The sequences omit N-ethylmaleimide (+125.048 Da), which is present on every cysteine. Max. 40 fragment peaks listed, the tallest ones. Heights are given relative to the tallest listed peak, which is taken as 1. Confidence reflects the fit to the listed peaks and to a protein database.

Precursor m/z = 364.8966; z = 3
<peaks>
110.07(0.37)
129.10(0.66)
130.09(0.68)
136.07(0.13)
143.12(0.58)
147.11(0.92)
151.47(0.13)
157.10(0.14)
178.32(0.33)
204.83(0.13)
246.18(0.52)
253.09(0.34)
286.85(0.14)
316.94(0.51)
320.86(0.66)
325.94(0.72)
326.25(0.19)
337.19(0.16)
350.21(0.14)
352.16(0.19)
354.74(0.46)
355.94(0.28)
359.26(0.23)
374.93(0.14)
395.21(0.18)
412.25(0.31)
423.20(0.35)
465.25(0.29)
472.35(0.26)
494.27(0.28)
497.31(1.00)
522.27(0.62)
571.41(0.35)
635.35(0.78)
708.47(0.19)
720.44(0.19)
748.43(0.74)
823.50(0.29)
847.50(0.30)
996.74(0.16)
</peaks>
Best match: VGLDHVILVK (99%)
Modifications: none | Formula: C51H89N13O13 | Matched intensity: 58% | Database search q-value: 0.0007 | Measured neutral mass: 1091.668 Da
Interpreted peaks:
<peaks>
110.07(0.37) = imm. H
129.10(0.66) = a2
130.09(0.68) = y1-17
136.07(0.13) = unassigned
143.12(0.58) = unassigned
147.11(0.92) = y1
151.47(0.13) = unassigned
157.10(0.14) = b2
178.32(0.33) = unassigned
204.83(0.13) = unassigned
246.18(0.52) = y2
253.09(0.34) = internal DH
286.85(0.14) = unassigned
316.94(0.51) = unassigned
320.86(0.66) = unassigned
325.94(0.72) = unassigned
326.25(0.19) = unassigned
337.19(0.16) = unassigned
350.21(0.14) = unassigned
352.16(0.19) = internal DHV
354.74(0.46) = y6^2
355.94(0.28) = unassigned
359.26(0.23) = y3
374.93(0.14) = unassigned
395.21(0.18) = unassigned
412.25(0.31) = y7^2
423.20(0.35) = internal GLDH
465.25(0.29) = internal LDHV
472.35(0.26) = y4
494.27(0.28) = a5
497.31(1.00) = y9^2
522.27(0.62) = b5
571.41(0.35) = y5
635.35(0.78) = unassigned
708.47(0.19) = y6
720.44(0.19) = unassigned
748.43(0.74) = unassigned
823.50(0.29) = y7
847.50(0.30) = b8
996.74(0.16) = unassigned
</peaks>

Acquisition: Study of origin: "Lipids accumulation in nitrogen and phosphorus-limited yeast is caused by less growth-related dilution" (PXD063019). The study's record names Yarrowia lipolytica and Rhodotorula toruloides. Experimental condition: strain: IFO0880; material: cells; method: label-free data-dependent acquisition, Orbitrap Fusion Lumos. Protein digestion was performed with trypsin. Fragmentation was done with HCD.